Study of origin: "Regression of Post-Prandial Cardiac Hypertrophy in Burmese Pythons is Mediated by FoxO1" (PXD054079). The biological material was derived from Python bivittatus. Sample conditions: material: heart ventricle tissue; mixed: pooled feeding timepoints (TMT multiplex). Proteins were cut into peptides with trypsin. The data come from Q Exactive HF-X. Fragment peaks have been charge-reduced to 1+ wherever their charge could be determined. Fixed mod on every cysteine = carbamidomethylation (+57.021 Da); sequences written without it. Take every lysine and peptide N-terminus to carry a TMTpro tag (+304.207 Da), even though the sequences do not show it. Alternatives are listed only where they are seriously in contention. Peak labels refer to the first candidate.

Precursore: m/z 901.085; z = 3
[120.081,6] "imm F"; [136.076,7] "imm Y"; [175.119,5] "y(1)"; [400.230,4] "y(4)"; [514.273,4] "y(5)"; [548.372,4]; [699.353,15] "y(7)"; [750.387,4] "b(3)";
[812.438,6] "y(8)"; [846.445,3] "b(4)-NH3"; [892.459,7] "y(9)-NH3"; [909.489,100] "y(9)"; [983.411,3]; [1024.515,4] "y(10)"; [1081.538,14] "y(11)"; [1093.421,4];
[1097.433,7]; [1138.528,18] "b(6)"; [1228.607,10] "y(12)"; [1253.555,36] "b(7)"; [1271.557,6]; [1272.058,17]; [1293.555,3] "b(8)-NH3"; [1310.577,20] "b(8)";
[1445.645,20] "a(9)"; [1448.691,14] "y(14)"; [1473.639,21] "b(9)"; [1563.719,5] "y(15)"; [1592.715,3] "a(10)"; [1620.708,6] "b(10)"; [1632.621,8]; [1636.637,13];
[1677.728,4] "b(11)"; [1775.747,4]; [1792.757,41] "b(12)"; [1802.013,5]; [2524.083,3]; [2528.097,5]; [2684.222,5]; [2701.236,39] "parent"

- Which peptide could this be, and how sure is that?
  RCELCDDGYFGDPLGQNGPAR [99%]

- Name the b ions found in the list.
  b3, b6, b7, b8, b9, b10, b11 and b12.

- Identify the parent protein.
  Laminin subunit gamma-1 (LAMC1, A0A9F2N4C2), residues 789 to 809.

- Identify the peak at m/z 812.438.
  The ion y(8) accounts for m/z 812.438: the last 8 residues (LGQNGPAR), charge 1+.

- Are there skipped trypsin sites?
  Missed sites: 1, after R1.